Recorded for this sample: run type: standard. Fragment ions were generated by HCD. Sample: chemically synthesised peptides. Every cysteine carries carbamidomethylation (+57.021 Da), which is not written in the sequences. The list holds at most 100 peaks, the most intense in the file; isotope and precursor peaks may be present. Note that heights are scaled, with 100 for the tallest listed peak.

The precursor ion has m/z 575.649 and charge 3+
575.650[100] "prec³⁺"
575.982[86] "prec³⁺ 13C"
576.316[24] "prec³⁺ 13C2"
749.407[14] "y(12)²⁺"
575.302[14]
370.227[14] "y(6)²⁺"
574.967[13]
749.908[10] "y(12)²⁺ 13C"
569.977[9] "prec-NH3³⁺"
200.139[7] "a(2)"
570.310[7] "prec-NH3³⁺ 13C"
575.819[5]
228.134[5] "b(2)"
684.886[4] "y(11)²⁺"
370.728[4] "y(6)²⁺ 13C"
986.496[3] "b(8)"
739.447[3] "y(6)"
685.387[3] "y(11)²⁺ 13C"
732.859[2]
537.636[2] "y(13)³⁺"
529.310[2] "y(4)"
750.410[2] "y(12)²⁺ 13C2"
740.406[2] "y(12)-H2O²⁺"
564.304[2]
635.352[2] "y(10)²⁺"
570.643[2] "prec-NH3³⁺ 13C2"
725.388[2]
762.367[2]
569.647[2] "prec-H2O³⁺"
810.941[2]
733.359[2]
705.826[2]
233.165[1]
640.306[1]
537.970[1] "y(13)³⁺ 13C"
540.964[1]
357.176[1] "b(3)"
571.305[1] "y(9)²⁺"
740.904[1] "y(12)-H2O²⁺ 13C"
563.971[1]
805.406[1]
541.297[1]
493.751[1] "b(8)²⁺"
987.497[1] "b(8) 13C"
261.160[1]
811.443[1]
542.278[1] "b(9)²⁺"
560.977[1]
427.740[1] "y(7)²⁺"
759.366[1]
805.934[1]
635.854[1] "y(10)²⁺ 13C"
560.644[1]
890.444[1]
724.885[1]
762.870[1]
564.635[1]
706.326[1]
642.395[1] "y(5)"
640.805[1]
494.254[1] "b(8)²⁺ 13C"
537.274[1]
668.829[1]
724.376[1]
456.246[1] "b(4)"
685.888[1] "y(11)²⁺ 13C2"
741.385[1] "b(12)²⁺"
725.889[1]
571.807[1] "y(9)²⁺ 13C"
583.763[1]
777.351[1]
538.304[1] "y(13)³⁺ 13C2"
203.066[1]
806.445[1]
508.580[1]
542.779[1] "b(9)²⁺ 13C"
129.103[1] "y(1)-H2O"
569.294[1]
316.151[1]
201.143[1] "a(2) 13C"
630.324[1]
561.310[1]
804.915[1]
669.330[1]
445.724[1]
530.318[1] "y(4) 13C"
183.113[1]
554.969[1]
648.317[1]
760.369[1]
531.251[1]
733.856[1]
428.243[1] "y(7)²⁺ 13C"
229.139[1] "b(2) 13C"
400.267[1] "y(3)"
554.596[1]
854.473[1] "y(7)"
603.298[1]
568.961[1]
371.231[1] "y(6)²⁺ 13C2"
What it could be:
1. NLEVKWTDPIERPK - confident, 99%
Modifications: none
Calculated mass: 1723.9257 Da
Share of listed intensity explained: 81%
Residues whose order the peaks leave open: W6-T7, P13-K14